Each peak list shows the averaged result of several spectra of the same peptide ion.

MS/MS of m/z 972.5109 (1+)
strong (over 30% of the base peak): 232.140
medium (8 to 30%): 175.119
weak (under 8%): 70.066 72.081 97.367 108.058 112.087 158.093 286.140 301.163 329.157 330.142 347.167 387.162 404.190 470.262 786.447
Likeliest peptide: GEVLAVGN(+0.98)GR
ID confidence: 99%
Other contenders: none
Mods: deamidation on N8
Backbone bonds with an ion: 7 of 9
Protein: Co-chaperonin GroES (groES, P0A6F9)
Position in protein: 38-47
Species: Escherichia coli
Order not shown by the fragments: G1-E2, L4-A5
Fragment assignments:
72.08,imm(V)
112.09,imm(R-NH3)
175.12,y1
232.14,y2
286.14,b3
329.16,y3-H2O
347.17,y3
404.19,y4
470.26,b5
786.45,y8

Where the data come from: The sample was sourced from Escherichia coli. Precursor fragmentation: HCD.